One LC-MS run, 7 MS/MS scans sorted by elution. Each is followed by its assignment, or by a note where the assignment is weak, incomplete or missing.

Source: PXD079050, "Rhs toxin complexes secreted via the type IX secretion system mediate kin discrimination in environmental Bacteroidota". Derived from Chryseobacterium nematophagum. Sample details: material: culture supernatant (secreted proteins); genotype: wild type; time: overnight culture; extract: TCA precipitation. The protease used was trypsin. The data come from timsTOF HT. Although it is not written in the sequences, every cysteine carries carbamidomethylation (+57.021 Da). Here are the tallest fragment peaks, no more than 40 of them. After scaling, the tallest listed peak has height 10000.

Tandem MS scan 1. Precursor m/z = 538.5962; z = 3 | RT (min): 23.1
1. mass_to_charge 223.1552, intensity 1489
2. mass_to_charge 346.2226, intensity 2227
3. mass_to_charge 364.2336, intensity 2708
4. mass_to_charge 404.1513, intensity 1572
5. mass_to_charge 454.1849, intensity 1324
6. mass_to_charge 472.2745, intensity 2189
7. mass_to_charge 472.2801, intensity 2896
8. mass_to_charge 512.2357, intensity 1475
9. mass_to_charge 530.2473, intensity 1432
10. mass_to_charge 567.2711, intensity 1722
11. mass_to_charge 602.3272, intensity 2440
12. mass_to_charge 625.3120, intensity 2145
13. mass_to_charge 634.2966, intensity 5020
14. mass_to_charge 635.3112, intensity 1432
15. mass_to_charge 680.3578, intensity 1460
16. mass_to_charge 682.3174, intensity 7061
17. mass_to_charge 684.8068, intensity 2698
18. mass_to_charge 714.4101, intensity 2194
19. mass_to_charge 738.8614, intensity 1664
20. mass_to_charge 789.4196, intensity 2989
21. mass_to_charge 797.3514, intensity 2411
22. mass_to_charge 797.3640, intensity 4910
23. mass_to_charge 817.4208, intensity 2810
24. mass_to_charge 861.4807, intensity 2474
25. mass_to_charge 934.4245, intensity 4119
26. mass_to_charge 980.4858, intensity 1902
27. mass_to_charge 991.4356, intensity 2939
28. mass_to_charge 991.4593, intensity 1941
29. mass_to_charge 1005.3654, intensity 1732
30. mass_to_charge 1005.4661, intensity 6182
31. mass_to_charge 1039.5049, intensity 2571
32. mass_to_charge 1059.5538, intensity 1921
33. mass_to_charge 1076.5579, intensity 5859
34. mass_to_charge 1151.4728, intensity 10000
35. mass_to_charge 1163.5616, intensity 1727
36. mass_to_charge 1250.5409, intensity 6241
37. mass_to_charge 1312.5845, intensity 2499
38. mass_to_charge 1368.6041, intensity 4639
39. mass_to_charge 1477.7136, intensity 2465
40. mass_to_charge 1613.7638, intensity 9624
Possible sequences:
#1 HIIVCGHYNCGGVK (99%)
Mods: only the fixed ones; Organism: Chryseobacterium nematophagum; Neutral mass: 1612.767 Da
Fragment annotation:
ion	m/z
y6	634.2966
y7	797.3640
y8	934.4245
y9	991.4356
y10	1151.4728
y11	1250.5409
y12^2+	682.3174
y13^2+	738.8614
b3	364.2336
b6	680.3578
b7	817.4208
b8	980.4858
b12	1368.6041
b12^2+	684.8068
b3-18	346.2226
a2	223.1552
a7	789.4196
precursor	1613.7638
internal-VCGH	454.1849

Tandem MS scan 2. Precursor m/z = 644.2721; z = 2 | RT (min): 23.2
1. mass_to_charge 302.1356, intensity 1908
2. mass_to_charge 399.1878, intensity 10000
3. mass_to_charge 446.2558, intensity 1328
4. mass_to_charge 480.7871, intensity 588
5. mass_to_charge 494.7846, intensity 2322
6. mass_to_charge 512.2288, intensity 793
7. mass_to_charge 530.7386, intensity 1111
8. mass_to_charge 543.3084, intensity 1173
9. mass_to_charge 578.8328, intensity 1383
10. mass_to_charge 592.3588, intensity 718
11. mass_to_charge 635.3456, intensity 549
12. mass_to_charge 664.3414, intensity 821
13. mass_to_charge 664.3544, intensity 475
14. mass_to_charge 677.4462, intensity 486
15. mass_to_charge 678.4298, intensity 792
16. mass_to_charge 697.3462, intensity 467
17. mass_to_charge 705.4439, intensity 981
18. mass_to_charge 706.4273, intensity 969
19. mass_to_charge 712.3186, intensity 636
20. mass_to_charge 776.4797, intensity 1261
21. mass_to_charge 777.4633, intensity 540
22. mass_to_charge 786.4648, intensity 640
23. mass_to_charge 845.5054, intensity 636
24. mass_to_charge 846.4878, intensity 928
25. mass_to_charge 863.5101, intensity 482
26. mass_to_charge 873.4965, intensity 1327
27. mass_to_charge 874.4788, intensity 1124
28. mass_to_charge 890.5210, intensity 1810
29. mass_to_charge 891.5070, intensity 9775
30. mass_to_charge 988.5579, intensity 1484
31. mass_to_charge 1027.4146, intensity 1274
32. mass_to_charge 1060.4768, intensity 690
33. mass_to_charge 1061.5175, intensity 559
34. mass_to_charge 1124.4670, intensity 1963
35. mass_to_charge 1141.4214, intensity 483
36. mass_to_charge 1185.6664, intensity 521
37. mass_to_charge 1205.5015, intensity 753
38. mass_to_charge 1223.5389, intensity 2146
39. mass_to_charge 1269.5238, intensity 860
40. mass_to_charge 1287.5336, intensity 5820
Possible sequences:
#1 YPNHYM[Oxidation]GMMK (50%)
#2 YPNHYMGM[Oxidation]MK (25%)
#3 YPNHYMGMM[Oxidation]K (15%)
The doubt is over which residue is modified.
Neutral mass: 1286.530 Da
Fragment annotation (first sequence):
ion	m/z
y8	1027.4146
y9	1124.4670
b4	512.2288
b9	1141.4214
y6-64	712.3186
y9-64	1060.4768
precursor	1287.5336

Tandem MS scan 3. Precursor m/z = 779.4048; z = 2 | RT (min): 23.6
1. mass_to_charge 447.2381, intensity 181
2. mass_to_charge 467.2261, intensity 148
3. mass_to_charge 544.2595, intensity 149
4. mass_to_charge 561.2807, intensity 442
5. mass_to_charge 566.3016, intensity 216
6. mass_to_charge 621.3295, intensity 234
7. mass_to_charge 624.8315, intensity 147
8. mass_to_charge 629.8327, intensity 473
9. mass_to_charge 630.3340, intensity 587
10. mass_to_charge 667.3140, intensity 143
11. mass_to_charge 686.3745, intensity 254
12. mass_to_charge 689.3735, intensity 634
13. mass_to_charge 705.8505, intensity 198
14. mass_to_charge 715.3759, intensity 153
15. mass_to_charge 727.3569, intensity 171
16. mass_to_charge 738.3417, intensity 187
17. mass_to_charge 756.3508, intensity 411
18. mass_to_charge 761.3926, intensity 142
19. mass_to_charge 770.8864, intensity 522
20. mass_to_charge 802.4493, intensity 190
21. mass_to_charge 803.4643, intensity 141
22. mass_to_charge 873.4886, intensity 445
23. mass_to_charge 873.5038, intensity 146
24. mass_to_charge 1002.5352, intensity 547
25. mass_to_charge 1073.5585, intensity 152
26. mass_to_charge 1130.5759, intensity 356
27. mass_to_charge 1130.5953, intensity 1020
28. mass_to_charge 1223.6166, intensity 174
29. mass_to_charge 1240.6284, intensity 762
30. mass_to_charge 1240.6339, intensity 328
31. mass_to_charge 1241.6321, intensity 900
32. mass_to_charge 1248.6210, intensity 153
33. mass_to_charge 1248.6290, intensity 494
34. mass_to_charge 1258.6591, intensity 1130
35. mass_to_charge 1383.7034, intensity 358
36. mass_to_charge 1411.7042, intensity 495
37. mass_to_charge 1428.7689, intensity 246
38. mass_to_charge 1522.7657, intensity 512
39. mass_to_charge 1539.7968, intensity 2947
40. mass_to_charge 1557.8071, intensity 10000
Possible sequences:
#1 EGIQGAEAIKNHYK (99%)
Mods: none; Organism: Chryseobacterium nematophagum; Neutral mass: 1556.795 Da
Fragment annotation:
ion	m/z
y3	447.2381
y4	561.2807
y5	689.3735
y6	802.4493
y7	873.4886
y8	1002.5352
y9	1073.5585
y10	1130.5953
y11	1258.6591
y11^2+	629.8327
y12^2+	686.3745
y13	1428.7689
b8	756.3508
b12	1248.6290
b12^2+	624.8315
b13	1411.7042
y4-17	544.2595
y11-18	1240.6339
y11-17	1241.6321
y11-17^2+	621.3295
b5-18	467.2261
b7-18	667.3140
b8-18	738.3417
a13	1383.7034
precursor-17^2+	770.8864
precursor	1557.8071
y11^2+ isotope	630.3340

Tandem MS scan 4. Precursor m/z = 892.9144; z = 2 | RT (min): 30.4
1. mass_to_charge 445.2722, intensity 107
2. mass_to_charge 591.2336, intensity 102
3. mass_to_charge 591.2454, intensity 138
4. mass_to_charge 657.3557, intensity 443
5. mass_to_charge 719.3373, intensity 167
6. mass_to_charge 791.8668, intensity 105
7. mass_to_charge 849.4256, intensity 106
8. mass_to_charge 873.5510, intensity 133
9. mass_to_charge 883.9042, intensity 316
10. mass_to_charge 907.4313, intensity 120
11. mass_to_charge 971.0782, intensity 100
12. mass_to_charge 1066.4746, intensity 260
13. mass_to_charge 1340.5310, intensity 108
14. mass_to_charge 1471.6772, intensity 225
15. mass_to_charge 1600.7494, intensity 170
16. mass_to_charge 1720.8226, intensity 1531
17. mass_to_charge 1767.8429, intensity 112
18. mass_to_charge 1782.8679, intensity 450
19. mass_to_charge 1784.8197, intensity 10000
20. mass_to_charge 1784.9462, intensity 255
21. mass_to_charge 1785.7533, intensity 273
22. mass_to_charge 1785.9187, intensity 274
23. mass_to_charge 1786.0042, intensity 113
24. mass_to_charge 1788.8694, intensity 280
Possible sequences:
#1 SPENYKDFM[Oxidation]PDGLQK (90%)
Mods: oxidation on M9; Organism: Chryseobacterium nematophagum; Neutral mass: 1783.814 Da
Fragment annotation:
ion	m/z
y4	445.2722
y6	657.3557
y9	1066.4746
y12	1471.6772
y13	1600.7494
b5	591.2454
b6	719.3373
b11	1340.5310
y13-18^2+	791.8668
precursor-18^2+	883.9042

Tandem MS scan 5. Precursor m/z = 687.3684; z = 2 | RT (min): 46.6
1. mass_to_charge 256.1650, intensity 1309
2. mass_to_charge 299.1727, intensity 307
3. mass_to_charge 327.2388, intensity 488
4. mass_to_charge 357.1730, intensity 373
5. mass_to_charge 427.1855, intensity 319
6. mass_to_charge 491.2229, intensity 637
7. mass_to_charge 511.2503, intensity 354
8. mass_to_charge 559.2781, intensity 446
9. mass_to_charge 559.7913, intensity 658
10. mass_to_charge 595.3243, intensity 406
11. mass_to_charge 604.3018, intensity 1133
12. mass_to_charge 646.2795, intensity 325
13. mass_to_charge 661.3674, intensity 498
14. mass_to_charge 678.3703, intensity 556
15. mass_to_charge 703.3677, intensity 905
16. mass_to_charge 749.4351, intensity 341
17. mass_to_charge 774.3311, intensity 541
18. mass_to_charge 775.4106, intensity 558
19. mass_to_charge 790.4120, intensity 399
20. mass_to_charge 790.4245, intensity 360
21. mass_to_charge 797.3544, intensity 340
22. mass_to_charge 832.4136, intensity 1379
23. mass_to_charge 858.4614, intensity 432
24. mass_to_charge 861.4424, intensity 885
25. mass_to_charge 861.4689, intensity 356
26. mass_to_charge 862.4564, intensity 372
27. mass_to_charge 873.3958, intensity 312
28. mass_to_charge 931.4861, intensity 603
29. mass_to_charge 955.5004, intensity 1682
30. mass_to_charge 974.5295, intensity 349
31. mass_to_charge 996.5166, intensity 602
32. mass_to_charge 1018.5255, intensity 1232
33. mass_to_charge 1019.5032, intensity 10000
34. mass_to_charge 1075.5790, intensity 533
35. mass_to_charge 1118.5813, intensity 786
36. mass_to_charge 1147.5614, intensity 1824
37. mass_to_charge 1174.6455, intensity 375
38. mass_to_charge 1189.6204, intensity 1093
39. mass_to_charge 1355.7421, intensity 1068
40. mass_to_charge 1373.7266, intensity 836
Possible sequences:
#1 QAVTIAEIEPFR (90%)
Mods: none; Neutral mass: 1372.722 Da
Fragment annotation:
ion	m/z
y5	661.3674
y6	790.4120
y7	861.4424
y8	974.5295
y9	1075.5790
y10	1174.6455
b3	299.1727
b9	955.5004
precursor-18^2+	678.3703
Likely interfering peptide: NIESVEVIDGSGR (2+), giving y5 491.2229, y6 604.3018, y8 832.4136, y9 931.4861, y11 1147.5614

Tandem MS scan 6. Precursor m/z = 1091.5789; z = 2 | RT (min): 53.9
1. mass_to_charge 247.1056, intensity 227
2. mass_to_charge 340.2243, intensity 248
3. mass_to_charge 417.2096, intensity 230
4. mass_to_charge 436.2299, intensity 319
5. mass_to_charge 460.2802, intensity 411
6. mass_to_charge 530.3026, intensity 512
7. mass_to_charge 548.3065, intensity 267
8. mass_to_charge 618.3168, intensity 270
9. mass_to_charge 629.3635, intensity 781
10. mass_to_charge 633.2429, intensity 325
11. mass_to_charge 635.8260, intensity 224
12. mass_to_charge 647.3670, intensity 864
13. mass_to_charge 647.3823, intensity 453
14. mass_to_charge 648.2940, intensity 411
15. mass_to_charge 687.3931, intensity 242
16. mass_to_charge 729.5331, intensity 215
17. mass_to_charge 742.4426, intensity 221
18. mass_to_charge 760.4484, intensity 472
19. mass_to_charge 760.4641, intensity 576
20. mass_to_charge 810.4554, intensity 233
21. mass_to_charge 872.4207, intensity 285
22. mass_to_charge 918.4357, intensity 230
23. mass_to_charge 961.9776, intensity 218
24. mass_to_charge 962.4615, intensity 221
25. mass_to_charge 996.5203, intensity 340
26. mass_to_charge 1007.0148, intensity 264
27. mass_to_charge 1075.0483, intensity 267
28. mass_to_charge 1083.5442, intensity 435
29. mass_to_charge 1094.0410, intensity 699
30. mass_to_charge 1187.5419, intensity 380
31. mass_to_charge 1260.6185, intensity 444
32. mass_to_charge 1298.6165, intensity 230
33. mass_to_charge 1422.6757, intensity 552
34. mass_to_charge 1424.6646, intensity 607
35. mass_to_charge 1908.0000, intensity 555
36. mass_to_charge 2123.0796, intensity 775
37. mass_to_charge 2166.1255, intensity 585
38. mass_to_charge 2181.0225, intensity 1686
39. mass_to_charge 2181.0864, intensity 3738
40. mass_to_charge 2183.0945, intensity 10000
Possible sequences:
#1 GIYTIVLYDQNNTNIEALK (90%)
Mods: none; Organism: Chryseobacterium nematophagum; Neutral mass: 2181.143 Da
Fragment annotation:
ion	m/z
y4	460.2802
y6	687.3931
y12	1422.6757
b5	548.3065
b6	647.3823
b7	760.4641
b4-18	417.2096
b5-18	530.3026
b6-18	629.3635
b7-18	742.4426

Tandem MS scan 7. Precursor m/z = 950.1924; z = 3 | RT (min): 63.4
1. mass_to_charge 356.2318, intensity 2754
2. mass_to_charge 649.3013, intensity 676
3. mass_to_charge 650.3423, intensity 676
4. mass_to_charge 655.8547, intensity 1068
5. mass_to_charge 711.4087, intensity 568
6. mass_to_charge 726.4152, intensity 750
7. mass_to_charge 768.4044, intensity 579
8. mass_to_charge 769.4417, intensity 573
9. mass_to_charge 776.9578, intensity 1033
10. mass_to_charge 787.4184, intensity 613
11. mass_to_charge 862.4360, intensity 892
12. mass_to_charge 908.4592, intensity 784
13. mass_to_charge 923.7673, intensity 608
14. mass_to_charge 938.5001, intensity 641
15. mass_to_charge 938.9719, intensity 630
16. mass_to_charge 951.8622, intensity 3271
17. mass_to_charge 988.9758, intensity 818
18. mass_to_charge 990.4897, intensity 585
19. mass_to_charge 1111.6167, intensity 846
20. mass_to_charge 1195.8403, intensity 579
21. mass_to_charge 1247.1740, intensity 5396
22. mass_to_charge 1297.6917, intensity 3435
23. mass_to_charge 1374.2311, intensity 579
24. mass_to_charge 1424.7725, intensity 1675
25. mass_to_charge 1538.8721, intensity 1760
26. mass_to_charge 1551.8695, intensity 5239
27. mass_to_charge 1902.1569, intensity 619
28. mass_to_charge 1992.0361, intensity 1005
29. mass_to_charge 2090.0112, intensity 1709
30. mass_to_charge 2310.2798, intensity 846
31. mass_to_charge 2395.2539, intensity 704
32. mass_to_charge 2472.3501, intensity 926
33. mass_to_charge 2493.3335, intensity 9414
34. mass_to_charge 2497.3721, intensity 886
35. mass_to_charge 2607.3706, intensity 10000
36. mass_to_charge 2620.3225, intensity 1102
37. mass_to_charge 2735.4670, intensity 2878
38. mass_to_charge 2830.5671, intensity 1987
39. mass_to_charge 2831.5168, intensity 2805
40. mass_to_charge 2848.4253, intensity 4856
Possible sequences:
#1 IKNPSSVLNLEDLKPGVYLLEFTMK (90%)
Mods: none; Organism: Chryseobacterium nematophagum; Neutral mass: 2847.555 Da
Fragment annotation:
ion	m/z
y6	768.4044
y11	1297.6917
y13	1538.8721
y19^2+	1111.6167
y22	2493.3335
y22^2+	1247.1740
y23	2607.3706
y24	2735.4670
b3	356.2318
b7	726.4152
b12^2+	655.8547
b14	1551.8695
y17-18	1992.0361